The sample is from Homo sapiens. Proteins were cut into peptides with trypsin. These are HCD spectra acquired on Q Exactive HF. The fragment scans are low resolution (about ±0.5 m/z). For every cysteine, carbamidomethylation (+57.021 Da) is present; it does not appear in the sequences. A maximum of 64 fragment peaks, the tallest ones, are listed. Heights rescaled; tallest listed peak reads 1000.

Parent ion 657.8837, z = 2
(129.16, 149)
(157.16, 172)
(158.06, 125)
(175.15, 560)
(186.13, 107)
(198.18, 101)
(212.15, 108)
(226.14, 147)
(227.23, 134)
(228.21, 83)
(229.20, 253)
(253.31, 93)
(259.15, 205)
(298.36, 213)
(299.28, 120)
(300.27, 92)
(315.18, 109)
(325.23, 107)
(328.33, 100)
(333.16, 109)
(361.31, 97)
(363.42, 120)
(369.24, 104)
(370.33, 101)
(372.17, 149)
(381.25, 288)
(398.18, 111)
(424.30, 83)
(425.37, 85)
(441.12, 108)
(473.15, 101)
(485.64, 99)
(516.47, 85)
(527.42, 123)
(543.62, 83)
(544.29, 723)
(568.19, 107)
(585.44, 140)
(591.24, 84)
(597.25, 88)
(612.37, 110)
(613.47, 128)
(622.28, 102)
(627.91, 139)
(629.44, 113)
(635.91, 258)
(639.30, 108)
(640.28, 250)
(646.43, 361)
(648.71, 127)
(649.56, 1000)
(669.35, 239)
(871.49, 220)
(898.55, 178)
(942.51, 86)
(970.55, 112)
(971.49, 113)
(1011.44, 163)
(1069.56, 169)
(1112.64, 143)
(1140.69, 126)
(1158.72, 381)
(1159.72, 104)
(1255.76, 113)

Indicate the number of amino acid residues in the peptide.
11 residues in total.

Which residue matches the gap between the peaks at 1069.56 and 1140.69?
Subtraction gives 71.13, which matches the residue mass of alanine (A) (71.04).

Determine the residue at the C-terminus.
It is arginine (R).

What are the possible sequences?
RFLTQPQVVAR
How sure: 99%

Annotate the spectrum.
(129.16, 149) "a1"
(157.16, 172) "y1-H2O"
(158.06, 125) "n/a"
(175.15, 560) "y1"
(186.13, 107) "n/a"
(198.18, 101) "n/a"
(212.15, 108) "n/a"
(226.14, 147) "n/a"
(227.23, 134) "n/a"
(228.21, 83) "n/a"
(229.20, 253) "y2-NH3"
(253.31, 93) "n/a"
(259.15, 205) "n/a"
(298.36, 213) "n/a"
(299.28, 120) "n/a"
(300.27, 92) "n/a"
(315.18, 109) "n/a"
(325.23, 107) "n/a"
(328.33, 100) "n/a"
(333.16, 109) "n/a"
(361.31, 97) "n/a"
(363.42, 120) "n/a"
(369.24, 104) "n/a"
(370.33, 101) "n/a"
(372.17, 149) "n/a"
(381.25, 288) "n/a"
(398.18, 111) "n/a"
(424.30, 83) "n/a"
(425.37, 85) "n/a"
(441.12, 108) "n/a"
(473.15, 101) "n/a"
(485.64, 99) "n/a"
(516.47, 85) "n/a"
(527.42, 123) "n/a"
(543.62, 83) "n/a"
(544.29, 723) "n/a"
(568.19, 107) "n/a"
(585.44, 140) "n/a"
(591.24, 84) "n/a"
(597.25, 88) "n/a"
(612.37, 110) "n/a"
(613.47, 128) "n/a"
(622.28, 102) "n/a"
(627.91, 139) "n/a"
(629.44, 113) "b5-NH3"
(635.91, 258) "n/a"
(639.30, 108) "n/a"
(640.28, 250) "n/a"
(646.43, 361) "b5"
(648.71, 127) "n/a"
(649.56, 1000) "n/a"
(669.35, 239) "y6"
(871.49, 220) "b7"
(898.55, 178) "y8"
(942.51, 86) "n/a"
(970.55, 112) "b8"
(971.49, 113) "n/a"
(1011.44, 163) "n/a"
(1069.56, 169) "b9"
(1112.64, 143) "a10"
(1140.69, 126) "b10"
(1158.72, 381) "y10"
(1159.72, 104) "y10 13C"
(1255.76, 113) "n/a"

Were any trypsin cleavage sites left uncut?
1 left uncut: after R1.